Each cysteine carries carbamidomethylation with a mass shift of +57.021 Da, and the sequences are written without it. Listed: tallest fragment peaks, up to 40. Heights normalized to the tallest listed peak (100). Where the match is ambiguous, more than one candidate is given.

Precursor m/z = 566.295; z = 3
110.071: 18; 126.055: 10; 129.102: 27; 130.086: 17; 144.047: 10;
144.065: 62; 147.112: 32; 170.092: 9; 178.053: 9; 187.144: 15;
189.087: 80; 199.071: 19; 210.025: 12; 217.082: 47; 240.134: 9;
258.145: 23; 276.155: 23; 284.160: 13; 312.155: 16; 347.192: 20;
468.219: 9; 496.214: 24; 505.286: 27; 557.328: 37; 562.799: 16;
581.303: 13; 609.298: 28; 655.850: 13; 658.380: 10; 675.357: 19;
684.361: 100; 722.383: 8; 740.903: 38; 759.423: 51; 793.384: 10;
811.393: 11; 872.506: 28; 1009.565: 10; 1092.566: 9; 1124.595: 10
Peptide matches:
1) DTIGSVDHITTPLAEK | secure
Mods: none
Elemental formula: C73H121N19O27
Intensity explained: 72%
Cleavages seen: 12 of 15
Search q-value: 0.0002
Taxon: Glycine max
Assigned peaks: [(110.071, "imm(H)"), (129.102, "y_1-H2O"), (130.086, "y_1-NH3"), (147.112, "y_1"), (189.087, "a_2"), (199.071, "b_2-H2O"), (217.082, "b_2"), (258.145, "y_2-H2O"), (276.155, "y_2"), (312.155, "b_3-H2O"), (347.192, "y_3"), (505.286, "y_9++"), (557.328, "y_5"), (562.799, "y_10++"), (655.850, "y_12++"), (658.380, "y_6"), (675.357, "y_13-H2O++"), (684.361, "y_13++"), (740.903, "y_14++"), (759.423, "y_7"), (872.506, "y_8"), (1009.565, "y_9"), (1124.595, "y_10")]

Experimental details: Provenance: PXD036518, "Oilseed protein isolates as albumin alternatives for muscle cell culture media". The sample: organism: Glycine max; material: soybean protein isolate; extract: alkaline extraction, acid precipitation, soluble at pH 7.2, ultrafiltration 3 kDa. Proteolytic enzyme: trypsin. Acquisition details: instrument Orbitrap Exploris 480, fragmentation HCD.